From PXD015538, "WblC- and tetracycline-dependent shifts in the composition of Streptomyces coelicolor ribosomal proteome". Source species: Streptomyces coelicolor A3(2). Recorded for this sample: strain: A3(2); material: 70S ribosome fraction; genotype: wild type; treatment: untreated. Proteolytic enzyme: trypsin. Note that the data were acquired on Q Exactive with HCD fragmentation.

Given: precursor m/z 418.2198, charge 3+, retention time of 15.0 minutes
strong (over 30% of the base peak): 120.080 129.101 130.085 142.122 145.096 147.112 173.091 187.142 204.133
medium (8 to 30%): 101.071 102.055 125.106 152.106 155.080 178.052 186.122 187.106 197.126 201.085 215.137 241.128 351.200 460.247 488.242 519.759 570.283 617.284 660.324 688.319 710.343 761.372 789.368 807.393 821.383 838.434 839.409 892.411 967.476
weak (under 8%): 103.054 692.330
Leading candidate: LTAETRTEFGK
Conf.: near certain
Competing matches: nothing close
Modifications: none; Chemical formula: C54H89N15O19; Calculated monoisotopic mass: 1251.6459 Da; Error: -6.7 ppm; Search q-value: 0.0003; Source protein: Large ribosomal subunit protein bL25 (rplY, Q9K3T9); Organism: Streptomyces coelicolor; Order not shown by the fragments: T5-E8
Labelled peaks:
mz,ion
102.055,imm. E
120.080,imm. F
129.101,y1-H2O
130.085,y1-NH3
147.112,y1
186.122,y2-H2O
187.106,y2-NH3
187.142,a2
197.126,b2-H2O
204.133,y2
215.137,b2
351.200,y3
488.242,int. ETRT
519.759,y9²⁺
570.283,y10²⁺
838.434,y7
967.476,y8